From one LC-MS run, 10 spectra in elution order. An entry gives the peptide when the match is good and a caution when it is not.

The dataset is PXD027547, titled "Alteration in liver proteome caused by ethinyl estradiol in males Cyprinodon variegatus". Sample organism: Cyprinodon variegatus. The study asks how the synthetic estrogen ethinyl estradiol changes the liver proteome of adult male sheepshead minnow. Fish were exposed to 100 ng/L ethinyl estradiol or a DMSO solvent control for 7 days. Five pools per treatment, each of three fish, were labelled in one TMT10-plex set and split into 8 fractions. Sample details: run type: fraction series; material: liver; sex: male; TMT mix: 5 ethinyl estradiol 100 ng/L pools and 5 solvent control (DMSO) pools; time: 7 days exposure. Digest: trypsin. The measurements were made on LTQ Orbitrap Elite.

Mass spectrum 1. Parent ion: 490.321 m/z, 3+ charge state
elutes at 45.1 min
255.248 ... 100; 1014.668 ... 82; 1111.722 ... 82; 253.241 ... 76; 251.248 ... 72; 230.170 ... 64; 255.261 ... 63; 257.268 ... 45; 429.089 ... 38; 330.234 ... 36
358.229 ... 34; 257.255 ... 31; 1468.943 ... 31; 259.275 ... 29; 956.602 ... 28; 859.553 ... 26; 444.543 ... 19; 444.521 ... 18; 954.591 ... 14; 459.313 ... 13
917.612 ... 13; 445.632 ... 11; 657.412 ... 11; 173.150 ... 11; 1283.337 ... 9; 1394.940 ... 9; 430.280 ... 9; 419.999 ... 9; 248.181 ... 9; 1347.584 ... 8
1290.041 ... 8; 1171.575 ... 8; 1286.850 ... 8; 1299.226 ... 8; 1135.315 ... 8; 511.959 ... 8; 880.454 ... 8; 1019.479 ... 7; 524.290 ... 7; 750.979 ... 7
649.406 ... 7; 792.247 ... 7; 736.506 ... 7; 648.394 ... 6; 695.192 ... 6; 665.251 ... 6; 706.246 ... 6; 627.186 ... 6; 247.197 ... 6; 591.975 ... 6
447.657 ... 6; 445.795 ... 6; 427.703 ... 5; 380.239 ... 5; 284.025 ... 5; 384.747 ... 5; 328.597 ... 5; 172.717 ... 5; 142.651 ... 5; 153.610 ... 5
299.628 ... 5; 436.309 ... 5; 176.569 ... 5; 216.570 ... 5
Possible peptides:
1) [+229.1629]-QPPPSK[+229.1629]K[+229.1629] | less likely
Identified fragments:
  1014.668 y5+
  1111.722 y6+
  230.170 intact tag
  330.234 a1+
  358.229 b1+
  1468.943 p+
  459.313 y4++
  917.612 y4+

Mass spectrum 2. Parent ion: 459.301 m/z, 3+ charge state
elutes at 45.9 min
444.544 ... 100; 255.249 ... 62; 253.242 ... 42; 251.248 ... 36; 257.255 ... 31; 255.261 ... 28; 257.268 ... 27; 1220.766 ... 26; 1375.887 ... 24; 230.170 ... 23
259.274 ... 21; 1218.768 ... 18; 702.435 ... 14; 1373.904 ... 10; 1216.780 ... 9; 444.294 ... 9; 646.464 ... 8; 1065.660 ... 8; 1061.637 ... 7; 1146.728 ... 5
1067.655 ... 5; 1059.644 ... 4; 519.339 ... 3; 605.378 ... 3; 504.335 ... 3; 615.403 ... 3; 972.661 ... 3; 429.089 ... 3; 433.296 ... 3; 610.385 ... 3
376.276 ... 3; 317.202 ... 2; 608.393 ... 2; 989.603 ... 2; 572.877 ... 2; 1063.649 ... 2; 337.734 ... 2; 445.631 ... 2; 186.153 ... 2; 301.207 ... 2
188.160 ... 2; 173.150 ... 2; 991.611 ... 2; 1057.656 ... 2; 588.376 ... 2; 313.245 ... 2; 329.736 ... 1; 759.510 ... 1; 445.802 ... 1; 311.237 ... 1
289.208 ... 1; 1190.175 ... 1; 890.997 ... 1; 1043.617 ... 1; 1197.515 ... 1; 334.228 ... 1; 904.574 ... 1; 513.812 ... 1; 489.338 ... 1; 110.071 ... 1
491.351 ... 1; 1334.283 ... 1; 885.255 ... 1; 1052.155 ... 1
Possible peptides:
1) [+229.1629]-SK[+229.1629]PTAGK[+229.1629] | highly likely
Modified residues: a TMT 6/10/11-plex tag on the N-terminus, a TMT 6/10/11-plex tag on K2 and a TMT 6/10/11-plex tag on K7
Identified fragments:
  1375.887 p+
  230.170 intact tag
  702.435 y5+
  646.464 a2+
  605.378 y4+
  504.335 y3+
  433.296 y2+
  376.276 y1+
  317.202 b1+
  337.734 b2++
  289.208 a1+

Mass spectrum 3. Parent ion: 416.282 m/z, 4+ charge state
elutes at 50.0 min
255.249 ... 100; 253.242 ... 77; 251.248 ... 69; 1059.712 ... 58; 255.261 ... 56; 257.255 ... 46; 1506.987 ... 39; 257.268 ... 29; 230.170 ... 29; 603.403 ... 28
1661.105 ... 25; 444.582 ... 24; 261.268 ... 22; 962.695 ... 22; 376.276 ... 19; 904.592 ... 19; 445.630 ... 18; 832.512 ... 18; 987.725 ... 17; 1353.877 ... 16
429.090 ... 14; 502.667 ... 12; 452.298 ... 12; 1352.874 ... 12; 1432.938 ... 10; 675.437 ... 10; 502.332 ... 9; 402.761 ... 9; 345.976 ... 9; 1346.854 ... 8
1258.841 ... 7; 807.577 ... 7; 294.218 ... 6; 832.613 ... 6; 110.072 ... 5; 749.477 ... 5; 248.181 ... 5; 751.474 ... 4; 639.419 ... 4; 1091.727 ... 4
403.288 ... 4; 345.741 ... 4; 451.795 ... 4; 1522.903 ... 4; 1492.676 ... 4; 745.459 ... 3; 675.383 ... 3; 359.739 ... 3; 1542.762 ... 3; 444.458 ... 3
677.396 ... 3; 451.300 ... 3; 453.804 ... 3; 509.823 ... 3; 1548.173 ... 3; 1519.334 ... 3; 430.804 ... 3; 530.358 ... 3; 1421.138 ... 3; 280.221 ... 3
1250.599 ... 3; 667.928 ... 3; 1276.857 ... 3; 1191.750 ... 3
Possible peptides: no confident match

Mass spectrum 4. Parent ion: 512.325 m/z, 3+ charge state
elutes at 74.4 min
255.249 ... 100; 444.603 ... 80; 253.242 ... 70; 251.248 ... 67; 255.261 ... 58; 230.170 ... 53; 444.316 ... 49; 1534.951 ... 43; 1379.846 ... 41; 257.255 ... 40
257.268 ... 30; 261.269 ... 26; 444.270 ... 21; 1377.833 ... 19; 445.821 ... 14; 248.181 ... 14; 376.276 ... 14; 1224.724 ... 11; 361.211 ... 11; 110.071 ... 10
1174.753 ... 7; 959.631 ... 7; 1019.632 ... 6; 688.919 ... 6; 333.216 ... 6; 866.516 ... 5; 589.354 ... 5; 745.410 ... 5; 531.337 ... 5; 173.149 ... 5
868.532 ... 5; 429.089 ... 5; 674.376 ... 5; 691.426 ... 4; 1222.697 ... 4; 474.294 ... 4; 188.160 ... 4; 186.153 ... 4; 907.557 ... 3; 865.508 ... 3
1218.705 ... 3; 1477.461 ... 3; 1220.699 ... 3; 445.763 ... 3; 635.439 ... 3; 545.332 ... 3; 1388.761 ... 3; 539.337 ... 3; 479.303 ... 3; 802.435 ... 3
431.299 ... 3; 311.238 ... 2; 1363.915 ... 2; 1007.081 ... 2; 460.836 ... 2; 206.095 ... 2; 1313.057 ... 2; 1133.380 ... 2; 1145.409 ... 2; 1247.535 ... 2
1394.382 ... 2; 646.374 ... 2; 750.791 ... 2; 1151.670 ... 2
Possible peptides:
1) [+229.1629]-MLAEAGK[+229.1629]K[+229.1629] | highly likely
Modified residues: a TMT 6/10/11-plex tag on the N-terminus, a TMT 6/10/11-plex tag on K7 and a TMT 6/10/11-plex tag on K8
Identified fragments:
  230.170 intact tag
  1534.951 p+
  376.276 y1+
  361.211 b1+
  1174.753 y7+
  333.216 a1+
  745.410 b5+
  531.337 y6++
  674.376 b4+
  474.294 b2+
  545.332 b3+
  802.435 b6+
  431.299 y4++

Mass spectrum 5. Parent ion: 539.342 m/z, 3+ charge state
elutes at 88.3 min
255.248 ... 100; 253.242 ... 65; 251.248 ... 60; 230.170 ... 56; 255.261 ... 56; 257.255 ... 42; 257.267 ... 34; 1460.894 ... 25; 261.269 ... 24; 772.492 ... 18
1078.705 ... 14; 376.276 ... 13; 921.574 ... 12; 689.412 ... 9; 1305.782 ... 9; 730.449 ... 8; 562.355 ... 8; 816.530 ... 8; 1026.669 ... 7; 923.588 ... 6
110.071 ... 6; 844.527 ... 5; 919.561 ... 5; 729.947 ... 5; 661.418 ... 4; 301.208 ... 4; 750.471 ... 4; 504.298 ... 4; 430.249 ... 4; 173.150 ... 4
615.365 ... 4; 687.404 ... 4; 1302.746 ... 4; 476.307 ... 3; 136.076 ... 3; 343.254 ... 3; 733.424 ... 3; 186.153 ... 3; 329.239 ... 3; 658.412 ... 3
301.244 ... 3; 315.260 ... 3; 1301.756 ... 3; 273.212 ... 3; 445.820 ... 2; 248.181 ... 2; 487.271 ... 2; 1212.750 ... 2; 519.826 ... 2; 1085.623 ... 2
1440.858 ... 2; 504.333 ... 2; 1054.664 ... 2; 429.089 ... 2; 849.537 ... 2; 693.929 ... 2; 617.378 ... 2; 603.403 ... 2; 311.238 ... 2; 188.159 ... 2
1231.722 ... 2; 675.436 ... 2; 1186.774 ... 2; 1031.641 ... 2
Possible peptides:
1) [+229.1629]-AEGK[+229.1629]PLWK[+229.1629] | highly likely
Modified residues: a TMT 6/10/11-plex tag on the N-terminus, a TMT 6/10/11-plex tag on K4 and a TMT 6/10/11-plex tag on K8
Identified fragments:
  230.170 intact tag
  772.492 y4+
  376.276 y1+
  562.355 y2+
  816.530 a4+
  1026.669 a6+
  844.527 b4+
  301.208 b1+
  430.249 b2+
  658.412 y7++
  273.212 a1+
  487.271 b3+
  1054.664 b6+
  675.436 y3+
  1186.774 y6+

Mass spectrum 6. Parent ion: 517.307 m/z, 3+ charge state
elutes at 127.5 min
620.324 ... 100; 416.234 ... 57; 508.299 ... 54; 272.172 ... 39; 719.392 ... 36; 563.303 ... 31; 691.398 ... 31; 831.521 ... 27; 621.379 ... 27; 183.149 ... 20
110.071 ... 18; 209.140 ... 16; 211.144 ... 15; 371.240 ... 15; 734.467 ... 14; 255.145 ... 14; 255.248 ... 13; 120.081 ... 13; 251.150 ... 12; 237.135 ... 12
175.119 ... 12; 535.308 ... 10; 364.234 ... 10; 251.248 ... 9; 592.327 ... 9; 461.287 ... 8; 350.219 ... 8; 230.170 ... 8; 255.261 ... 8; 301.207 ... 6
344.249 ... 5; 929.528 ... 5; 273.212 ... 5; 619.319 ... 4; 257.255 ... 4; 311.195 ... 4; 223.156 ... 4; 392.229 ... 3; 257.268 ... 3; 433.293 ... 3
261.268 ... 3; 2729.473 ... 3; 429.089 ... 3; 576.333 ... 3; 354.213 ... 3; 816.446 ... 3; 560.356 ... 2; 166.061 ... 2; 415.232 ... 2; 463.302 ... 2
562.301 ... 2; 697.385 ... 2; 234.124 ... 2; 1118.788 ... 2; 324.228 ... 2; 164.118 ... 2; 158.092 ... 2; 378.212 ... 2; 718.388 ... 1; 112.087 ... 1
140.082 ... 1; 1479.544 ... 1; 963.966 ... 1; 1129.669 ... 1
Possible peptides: unidentified

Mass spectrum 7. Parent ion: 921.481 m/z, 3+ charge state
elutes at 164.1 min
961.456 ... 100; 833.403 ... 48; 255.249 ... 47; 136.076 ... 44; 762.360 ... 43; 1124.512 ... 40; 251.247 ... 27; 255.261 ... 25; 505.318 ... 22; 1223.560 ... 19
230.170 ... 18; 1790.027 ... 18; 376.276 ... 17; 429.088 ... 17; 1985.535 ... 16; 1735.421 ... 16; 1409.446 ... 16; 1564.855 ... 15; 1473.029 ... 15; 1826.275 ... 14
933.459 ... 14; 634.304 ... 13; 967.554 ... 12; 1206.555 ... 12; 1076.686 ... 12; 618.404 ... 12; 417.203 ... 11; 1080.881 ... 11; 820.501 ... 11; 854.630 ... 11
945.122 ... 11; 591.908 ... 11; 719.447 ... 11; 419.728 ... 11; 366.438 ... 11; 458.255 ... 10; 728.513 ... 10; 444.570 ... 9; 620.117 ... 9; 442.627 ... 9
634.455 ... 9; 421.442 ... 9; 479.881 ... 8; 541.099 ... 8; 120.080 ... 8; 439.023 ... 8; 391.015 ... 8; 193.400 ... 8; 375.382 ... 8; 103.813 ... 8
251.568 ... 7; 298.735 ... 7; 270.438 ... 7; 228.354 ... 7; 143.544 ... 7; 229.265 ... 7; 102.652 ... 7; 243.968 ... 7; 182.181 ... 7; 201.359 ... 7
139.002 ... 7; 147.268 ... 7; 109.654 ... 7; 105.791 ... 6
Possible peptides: unidentified

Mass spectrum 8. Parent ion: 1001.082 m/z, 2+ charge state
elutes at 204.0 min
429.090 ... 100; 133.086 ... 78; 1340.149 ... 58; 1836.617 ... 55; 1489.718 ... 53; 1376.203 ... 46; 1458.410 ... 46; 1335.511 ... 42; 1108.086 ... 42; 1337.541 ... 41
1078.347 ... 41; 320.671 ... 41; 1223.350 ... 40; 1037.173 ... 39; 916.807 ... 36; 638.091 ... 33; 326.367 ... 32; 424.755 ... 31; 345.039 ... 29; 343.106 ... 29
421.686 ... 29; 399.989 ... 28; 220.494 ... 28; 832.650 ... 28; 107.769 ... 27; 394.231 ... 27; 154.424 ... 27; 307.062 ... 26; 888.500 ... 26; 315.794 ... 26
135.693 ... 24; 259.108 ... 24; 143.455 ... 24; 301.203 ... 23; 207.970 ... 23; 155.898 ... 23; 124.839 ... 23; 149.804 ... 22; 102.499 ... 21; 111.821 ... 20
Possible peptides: no confident match

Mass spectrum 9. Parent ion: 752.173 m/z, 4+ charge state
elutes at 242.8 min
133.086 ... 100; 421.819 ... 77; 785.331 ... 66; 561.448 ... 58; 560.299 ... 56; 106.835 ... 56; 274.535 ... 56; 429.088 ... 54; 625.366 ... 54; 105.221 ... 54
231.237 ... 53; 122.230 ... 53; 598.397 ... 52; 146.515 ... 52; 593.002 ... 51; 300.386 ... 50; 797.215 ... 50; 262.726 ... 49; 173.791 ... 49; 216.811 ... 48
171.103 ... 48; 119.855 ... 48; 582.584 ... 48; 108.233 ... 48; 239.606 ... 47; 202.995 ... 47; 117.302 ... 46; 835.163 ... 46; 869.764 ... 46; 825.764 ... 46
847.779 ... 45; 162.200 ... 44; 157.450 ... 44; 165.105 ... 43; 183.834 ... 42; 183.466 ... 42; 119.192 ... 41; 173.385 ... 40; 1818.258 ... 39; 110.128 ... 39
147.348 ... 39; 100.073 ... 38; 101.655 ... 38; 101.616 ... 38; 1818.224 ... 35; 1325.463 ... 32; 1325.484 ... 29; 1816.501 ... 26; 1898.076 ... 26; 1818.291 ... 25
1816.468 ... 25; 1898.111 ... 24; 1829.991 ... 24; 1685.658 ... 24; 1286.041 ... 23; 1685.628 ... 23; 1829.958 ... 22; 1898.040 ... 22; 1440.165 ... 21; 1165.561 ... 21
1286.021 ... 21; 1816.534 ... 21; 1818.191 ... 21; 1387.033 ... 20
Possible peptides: unknown

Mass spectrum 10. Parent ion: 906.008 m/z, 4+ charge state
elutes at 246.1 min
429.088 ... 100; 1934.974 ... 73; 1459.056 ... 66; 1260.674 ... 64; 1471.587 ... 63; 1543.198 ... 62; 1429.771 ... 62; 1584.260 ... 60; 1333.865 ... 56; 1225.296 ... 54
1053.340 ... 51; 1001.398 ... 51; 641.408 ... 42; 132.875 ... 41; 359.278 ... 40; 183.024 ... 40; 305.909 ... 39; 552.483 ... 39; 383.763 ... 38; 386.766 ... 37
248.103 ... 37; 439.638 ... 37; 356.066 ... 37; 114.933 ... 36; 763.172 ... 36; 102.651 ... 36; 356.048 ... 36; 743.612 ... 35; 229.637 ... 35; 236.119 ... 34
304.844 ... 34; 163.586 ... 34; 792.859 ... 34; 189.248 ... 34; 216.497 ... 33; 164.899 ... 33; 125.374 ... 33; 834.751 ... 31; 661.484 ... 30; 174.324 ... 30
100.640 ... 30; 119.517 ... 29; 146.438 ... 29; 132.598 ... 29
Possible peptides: no confident match